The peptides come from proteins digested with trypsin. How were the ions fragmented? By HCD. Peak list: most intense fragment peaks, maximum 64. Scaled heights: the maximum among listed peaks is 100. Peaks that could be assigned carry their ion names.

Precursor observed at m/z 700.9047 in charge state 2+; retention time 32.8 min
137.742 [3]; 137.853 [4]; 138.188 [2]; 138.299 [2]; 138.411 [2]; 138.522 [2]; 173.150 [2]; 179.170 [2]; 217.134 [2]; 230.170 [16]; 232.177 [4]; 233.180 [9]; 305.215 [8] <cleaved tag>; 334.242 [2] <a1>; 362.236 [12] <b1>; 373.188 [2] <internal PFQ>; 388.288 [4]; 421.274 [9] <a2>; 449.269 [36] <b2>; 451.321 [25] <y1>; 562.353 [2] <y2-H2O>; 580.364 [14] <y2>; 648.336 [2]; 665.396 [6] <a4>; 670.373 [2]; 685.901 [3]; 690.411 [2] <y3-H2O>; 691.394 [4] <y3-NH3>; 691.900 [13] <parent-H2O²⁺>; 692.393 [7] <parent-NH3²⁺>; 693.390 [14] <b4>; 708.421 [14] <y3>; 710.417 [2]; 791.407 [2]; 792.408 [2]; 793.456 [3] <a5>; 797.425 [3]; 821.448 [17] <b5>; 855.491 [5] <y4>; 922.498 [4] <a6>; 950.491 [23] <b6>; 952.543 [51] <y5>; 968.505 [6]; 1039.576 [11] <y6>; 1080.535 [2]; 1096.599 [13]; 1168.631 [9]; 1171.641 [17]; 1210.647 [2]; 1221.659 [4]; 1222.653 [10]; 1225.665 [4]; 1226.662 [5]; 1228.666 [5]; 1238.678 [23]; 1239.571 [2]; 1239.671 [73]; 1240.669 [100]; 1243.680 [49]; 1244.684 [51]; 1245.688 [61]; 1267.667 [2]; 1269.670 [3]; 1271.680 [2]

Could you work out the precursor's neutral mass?
Subtract 1.00728 from the m/z and multiply the result by 2: 1399.795 Da.

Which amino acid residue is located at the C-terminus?
K, lysine.

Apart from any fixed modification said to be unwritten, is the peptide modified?
Yes, it carries a TMTpro tag on the N-terminus and a TMTpro tag on K7.

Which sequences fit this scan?
[+304.2071]-GSPFQEK[+304.2071] 99%

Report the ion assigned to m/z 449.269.
m/z 449.269 is due to b2, that is, the first 2 residues (GS), charge 1+.

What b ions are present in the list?
b1, b2, b4, b5 and b6.